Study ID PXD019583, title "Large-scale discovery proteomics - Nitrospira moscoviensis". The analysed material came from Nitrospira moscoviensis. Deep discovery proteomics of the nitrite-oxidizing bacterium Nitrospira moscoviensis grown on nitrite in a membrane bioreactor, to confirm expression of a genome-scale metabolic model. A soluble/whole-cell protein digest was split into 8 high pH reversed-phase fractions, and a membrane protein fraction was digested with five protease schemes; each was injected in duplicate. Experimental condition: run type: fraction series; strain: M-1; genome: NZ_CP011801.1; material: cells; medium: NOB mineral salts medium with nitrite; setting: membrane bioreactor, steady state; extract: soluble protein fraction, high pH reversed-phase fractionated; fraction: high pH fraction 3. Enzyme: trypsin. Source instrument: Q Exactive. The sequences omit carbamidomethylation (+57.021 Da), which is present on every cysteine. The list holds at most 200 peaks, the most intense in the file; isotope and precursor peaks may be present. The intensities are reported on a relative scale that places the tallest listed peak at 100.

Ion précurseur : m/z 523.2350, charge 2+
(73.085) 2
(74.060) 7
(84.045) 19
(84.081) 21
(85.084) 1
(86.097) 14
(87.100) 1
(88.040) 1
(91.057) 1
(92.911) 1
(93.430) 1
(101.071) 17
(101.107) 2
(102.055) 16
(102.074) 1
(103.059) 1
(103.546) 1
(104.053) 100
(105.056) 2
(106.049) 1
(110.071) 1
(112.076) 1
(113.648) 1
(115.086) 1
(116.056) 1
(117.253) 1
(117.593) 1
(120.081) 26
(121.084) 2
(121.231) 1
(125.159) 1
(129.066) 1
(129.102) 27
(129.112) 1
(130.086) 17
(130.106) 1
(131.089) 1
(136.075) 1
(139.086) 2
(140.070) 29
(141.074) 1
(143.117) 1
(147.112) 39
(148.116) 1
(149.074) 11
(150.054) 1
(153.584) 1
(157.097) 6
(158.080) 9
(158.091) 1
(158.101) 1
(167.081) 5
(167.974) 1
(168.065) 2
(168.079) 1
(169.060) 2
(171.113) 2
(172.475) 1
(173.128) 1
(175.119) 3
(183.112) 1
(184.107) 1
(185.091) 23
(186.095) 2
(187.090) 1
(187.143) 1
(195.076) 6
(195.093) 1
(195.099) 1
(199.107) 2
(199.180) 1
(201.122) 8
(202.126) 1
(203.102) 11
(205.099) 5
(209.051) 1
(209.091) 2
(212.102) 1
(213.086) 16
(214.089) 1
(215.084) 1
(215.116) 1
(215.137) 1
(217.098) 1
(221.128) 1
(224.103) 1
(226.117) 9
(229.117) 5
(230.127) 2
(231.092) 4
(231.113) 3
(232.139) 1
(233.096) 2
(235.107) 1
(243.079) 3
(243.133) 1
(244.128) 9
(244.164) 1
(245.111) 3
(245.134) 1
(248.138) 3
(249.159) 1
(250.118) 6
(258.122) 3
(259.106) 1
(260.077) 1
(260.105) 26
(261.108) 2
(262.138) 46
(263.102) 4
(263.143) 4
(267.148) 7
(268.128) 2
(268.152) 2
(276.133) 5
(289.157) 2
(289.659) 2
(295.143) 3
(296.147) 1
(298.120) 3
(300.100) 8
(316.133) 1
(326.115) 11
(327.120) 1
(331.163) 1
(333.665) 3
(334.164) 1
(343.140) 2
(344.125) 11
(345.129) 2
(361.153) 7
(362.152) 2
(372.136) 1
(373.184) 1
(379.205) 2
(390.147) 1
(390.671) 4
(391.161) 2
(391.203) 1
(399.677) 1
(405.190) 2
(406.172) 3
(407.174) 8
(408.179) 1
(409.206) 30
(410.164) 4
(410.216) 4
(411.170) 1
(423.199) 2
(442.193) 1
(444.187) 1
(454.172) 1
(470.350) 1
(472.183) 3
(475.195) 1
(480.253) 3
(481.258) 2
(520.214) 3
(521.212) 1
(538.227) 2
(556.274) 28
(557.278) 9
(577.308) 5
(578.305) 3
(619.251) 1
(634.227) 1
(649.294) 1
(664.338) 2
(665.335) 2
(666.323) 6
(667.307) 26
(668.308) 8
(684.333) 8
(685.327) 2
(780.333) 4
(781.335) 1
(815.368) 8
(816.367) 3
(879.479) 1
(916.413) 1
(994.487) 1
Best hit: ETMQFFDK
Assignment confidence: 99%
Modifications: none; Calculated monoisotopic mass: 1044.4586 Da; Mass error: -3.0 ppm; Cleavages seen: 7 of 7; Taxon: Nitrospira moscoviensis; Neutral mass: 1044.455 Da; Order taken from the database: none
What each peak is:
147.112	y1
262.138	y2
409.206	y3
556.274	y4
684.333	y5
815.368	y6
916.413	y7
129.102	y1-H2O
130.086	y1-NH3
244.128	y2-H2O
245.111	y2-NH3
666.323	y5-H2O
667.307	y5-NH3
333.665	y5-H2O++
399.677	y6-NH3++
213.086	b2-H2O
344.125	b3-H2O
472.183	b4-H2O
619.251	b5-H2O
102.055	a1
203.102	a2
205.099	int TM-CO
215.084	int TM-H2O
233.096	int TM
235.107	int FD-CO
248.138	int QF-CO
260.105	int MQ
263.102	int FD
267.148	int FF-CO
276.133	int QF
295.143	int FF
343.140	int TMQ-H2O
361.153	int TMQ
407.174	int MQF
423.199	int QFF
538.227	int QFFD
74.060	immonium T
84.045	immonium E-H2O
84.081	immonium K-NH3
88.040	immonium D
101.071	immonium Q
101.107	immonium K
104.053	immonium M
120.081	immonium F
85.084	immonium K-NH3 13C
102.074	immonium Q 13C
103.059	a1 13C
105.056	immonium M 13C
121.084	immonium F 13C
130.106	y1-H2O 13C
131.089	y1-NH3 13C
148.116	y1 13C
214.089	b2-H2O 13C
245.134	y2-H2O 13C
261.108	int MQ 13C
263.143	y2 13C
268.152	int FF-CO 13C
296.147	int FF 13C
334.164	y5-H2O++ 13C
345.129	b3-H2O 13C
408.179	int MQF 13C
557.278	y4 13C
668.308	y5-NH3 13C
816.367	y6 13C
Probably mixed in: VEVDKDTLSPTFGR (3+), giving y1 175.119, b2 229.117, y2 232.139, y3 379.205, y4 480.253, y5 577.308, y6 664.338